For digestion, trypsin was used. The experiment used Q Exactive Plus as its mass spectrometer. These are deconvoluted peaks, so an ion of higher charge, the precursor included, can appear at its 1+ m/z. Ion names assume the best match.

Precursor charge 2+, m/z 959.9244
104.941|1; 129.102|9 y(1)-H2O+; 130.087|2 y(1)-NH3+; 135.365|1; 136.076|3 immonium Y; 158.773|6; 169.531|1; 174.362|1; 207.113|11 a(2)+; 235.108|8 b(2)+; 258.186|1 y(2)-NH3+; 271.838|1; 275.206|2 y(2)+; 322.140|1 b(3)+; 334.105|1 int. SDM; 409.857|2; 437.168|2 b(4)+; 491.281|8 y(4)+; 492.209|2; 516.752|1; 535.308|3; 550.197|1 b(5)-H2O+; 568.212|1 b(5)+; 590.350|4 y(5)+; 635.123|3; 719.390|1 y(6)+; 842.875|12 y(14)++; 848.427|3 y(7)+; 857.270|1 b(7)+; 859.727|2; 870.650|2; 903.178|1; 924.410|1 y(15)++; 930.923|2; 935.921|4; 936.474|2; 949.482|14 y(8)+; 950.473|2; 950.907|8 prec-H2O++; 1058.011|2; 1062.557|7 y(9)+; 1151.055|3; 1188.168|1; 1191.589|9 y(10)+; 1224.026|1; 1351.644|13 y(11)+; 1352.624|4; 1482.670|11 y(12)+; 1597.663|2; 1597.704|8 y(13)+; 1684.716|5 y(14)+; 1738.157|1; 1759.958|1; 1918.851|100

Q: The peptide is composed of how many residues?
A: Residues: 16.

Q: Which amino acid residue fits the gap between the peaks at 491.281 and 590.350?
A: The step is 99.069; valine (V) has residue mass 99.068 and matches it.

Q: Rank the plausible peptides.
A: AYSDMC(cam)ELTEEVSEKK (prob. 0.99)

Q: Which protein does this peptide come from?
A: Regulator of microtubule dynamics protein 3 (RMDN3, Q96TC7), residues 283 to 298.

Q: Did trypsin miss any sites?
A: It contains 1, located after K15.